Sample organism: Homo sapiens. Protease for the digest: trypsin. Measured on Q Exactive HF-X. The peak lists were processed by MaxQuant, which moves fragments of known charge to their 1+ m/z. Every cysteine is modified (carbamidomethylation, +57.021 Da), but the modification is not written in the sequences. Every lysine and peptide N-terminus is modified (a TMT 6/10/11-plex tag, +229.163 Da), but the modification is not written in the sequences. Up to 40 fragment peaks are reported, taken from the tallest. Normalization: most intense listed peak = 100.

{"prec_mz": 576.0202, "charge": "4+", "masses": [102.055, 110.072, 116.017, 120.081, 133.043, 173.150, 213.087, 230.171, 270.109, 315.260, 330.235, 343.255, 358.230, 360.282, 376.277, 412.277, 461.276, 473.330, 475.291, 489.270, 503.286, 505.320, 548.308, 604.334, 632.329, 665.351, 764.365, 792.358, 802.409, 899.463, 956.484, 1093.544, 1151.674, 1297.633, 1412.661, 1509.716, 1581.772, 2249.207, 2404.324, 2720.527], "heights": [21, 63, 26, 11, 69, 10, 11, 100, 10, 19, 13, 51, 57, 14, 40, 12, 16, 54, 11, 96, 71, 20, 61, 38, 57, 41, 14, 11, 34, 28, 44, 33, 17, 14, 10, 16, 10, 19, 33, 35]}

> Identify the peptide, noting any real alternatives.
- ICECPDGFHGPHCEK - 99%

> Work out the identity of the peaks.
102.055 is immonium E, 110.072 is immonium H, 120.081 is immonium F, 133.043 is immonium C(cam), 213.087 is internal PD, 230.171 is whole tag, 270.109 is internal PDG, 315.260 is a1, 343.255 is b1, 376.277 is y1, 475.291 is a2, 503.286 is b2, 505.320 is y2, 604.334 is a3, 632.329 is b3, 665.351 is y3, 764.365 is a4, 792.358 is b4, 802.409 is y4, 899.463 is y5, 956.484 is y6, 1093.544 is y7, 1297.633 is y9, 1412.661 is y10, 1509.716 is y11

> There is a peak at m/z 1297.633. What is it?
It is y9 at m/z 1297.633: the last 9 residues (GFHGPHCEK), charge 1+.

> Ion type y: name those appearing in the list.
y1, y2, y3, y4, y5, y6, y7, y9, y10 and y11.

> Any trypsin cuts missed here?
Count: 0.

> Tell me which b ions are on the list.
b1, b2, b3 and b4.